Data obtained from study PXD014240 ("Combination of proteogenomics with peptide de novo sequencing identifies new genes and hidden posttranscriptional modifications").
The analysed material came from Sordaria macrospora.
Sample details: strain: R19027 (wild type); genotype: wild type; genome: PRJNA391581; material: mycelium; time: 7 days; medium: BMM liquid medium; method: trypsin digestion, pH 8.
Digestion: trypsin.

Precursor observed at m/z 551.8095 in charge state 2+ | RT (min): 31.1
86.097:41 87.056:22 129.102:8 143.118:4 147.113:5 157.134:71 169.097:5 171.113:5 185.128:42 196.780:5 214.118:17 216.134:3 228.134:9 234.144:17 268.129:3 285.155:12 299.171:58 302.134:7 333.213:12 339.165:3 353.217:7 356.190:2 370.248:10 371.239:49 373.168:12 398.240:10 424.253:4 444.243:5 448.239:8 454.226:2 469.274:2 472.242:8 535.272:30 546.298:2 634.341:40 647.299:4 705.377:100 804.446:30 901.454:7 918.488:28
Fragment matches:
m/z 147.113: y1 +K
m/z 234.144: y2 +S
m/z 333.213: y3 +V
m/z 448.239: y4 +D
m/z 535.272: y5 +S
m/z 634.341: y6 +V
m/z 705.377: y7 +A
m/z 804.446: y8 +V
m/z 918.488: y9 +N
m/z 185.128: b2 +AL
m/z 299.171: b3 +N
m/z 398.240: b4 +V
m/z 469.274: b5 +A
m/z 129.102: y1-18
m/z 216.134: y2-18
m/z 901.454: y9-17
m/z 157.134: a2
m/z 143.118: int(VA-28)
m/z 171.113: int(VA)
m/z 214.118: int(NV)
m/z 228.134: int(LN)
m/z 285.155: int(NVA)
m/z 302.134: int(VSD)
m/z 86.097: immonium L/I
m/z 87.056: immonium N
Ranking:
1. ALNVAVSDVSK 99%
Mods: none | Calculated mass: 1101.6030 Da | Bond coverage: 9 of 10 | Precursor neutral mass: 1101.604 Da | Termini: one end was not made by the enzyme | Stretches of unproven order: A1-L2